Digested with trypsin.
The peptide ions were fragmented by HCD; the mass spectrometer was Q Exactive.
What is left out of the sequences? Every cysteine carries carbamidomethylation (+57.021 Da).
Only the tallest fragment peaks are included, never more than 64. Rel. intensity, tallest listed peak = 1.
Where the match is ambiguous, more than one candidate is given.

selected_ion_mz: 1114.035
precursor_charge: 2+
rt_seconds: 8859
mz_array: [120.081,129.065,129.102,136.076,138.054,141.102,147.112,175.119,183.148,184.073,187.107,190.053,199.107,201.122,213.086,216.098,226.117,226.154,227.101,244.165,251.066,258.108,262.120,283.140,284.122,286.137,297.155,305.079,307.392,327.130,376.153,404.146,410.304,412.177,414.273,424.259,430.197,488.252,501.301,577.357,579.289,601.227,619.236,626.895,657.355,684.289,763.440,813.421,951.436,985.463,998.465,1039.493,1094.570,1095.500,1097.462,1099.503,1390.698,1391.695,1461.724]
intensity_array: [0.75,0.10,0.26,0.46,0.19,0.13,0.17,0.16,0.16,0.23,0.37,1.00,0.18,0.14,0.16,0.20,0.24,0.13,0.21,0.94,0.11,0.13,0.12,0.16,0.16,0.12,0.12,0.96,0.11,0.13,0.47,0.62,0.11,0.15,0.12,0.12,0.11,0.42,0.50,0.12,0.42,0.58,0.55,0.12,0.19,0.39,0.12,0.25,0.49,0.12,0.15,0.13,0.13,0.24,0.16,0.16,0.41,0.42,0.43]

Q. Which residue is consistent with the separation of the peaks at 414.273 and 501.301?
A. The observed gap, 87.028, agrees with the residue mass of serine (S), 87.032.

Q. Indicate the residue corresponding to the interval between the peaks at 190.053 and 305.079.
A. Observed 115.026, residue mass 115.027, matched to aspartate (D).

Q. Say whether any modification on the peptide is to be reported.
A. Yes. Modification entry: acetylation on the N-terminus and oxidation on M1.

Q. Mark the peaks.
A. immonium F at 120.081; int(AG) at 129.065; y1-H2O at 129.102; immonium Y at 136.076; y1 at 147.112; int(VS) at 187.107; b1 at 190.053; int(NT) at 216.098; y2-H2O at 226.154; y2 at 244.165; b2 at 305.079; a3 at 376.153; b3 at 404.146; y4 at 414.273; y5 at 501.301; b5-H2O at 601.227; b5 at 619.236; y7 at 763.440

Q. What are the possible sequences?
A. (ac)-M(ox)DVNTFAGDVDQIYVSGLPK (99%)

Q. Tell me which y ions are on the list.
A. y1, y2, y4, y5 and y7.

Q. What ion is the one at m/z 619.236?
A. What appears at m/z 619.236 is b5, namely the first 5 residues (MDVNT), charge 1+.